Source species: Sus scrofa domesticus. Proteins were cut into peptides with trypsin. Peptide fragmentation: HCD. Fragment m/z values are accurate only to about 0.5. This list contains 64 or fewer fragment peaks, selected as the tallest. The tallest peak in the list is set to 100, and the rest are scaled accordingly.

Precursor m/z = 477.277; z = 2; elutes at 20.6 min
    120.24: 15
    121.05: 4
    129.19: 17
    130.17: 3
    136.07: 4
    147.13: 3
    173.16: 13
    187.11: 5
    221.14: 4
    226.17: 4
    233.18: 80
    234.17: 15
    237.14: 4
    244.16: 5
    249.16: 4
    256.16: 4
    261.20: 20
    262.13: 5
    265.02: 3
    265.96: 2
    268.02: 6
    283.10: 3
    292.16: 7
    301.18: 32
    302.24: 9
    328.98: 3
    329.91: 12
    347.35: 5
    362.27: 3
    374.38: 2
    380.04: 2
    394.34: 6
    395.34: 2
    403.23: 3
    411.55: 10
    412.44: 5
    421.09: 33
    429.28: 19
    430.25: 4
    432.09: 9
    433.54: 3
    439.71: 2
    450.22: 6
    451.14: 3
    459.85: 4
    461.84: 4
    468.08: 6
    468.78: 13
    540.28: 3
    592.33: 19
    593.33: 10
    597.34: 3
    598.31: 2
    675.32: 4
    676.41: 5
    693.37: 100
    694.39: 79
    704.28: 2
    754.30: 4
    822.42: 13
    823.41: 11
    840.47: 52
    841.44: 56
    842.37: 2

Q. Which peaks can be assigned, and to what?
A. 147.13 is y(1), 244.16 is y(2), 301.18 is y(3), 429.28 is y(4), 592.33 is y(5), 693.37 is y(6), 840.47 is y(7), 421.09 is y(7)++, 261.20 is b(2), 362.27 is b(3), 129.19 is y(1)-H2O, 226.17 is y(2)-H2O, 675.32 is y(6)-H2O, 676.41 is y(6)-NH3, 822.42 is y(7)-H2O, 233.18 is a(2), 120.24 is imm. F, 136.07 is imm. Y, 430.25 is y(4) 13C

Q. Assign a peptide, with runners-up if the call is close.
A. IFTYKGPK
Confidence: high

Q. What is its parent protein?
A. Major seminal plasma glycoprotein PSP-I (P35495), residues 41 to 48 (not unique: other genes encoding it, 5).

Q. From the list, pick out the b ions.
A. b2 and b3.

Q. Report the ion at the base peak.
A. The identity of the m/z 693.37 peak is y(6): the last 6 residues (TYKGPK), charge 1+.

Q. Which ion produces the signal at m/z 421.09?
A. What appears at m/z 421.09 is y(7)++, namely the last 7 residues (FTYKGPK), charge 2+.